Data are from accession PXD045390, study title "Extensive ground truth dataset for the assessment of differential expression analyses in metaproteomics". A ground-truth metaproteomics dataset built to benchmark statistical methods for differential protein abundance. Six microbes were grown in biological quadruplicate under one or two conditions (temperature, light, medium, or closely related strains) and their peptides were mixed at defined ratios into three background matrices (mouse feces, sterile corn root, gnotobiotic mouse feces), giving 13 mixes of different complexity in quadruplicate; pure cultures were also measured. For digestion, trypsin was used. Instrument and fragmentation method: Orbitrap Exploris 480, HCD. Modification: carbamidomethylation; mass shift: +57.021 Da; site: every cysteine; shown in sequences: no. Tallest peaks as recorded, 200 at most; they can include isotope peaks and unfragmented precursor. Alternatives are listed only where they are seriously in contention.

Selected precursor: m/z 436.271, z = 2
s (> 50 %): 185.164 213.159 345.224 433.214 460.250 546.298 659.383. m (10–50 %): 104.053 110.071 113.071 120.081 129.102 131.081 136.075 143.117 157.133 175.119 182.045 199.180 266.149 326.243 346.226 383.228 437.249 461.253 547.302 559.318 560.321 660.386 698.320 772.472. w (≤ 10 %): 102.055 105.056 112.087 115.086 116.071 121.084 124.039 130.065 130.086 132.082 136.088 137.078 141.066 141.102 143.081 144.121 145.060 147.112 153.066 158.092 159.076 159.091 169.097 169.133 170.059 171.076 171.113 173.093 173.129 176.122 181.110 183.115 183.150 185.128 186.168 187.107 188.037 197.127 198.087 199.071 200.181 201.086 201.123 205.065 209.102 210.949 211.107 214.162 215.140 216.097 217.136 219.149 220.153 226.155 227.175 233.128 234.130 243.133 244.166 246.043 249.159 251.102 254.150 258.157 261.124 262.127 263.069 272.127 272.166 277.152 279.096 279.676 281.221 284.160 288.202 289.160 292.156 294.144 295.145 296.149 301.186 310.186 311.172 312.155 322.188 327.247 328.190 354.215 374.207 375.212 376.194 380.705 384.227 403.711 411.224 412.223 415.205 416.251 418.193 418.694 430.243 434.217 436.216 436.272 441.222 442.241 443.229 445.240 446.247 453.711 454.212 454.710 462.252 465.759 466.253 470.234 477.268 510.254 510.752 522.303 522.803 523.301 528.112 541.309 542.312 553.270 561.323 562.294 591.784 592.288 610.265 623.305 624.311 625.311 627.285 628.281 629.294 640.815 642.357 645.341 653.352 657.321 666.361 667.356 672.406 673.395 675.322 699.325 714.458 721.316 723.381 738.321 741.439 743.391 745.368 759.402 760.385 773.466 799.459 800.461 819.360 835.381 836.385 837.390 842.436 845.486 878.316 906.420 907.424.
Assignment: VLLIGSGGR - 0.99
Calculated mass: 870.5287 Da; Bond coverage: 7 of 8; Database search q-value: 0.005; Order not shown by the fragments: none
Ion assignments:
- imm. R-NH3, 112.087
- y1-NH3, 158.092
- y1, 175.119
- y1 M+1, 176.122
- a2, 185.164
- a2 M+1, 186.168
- b2, 213.159
- b2 M+1, 214.162
- y3, 289.160
- b3, 326.243
- b3 M+1, 327.247
- y4, 376.194
- y5-H2O, 415.205
- y5, 433.214
- y5 M+1, 434.217
- prec(2+), 436.272
- y6, 546.298
- y6 M+1, 547.302
- y7-NH3, 642.357
- y7, 659.383
- y7 M+1, 660.386
- y8, 772.472
Probably co-isolated: GTGLMPYLAHAGEEHR (4+, m/z 435.46): b2 159.076, b3 216.097, y3 441.222, y5 627.285, y6 698.320, y7 835.381, y8 906.420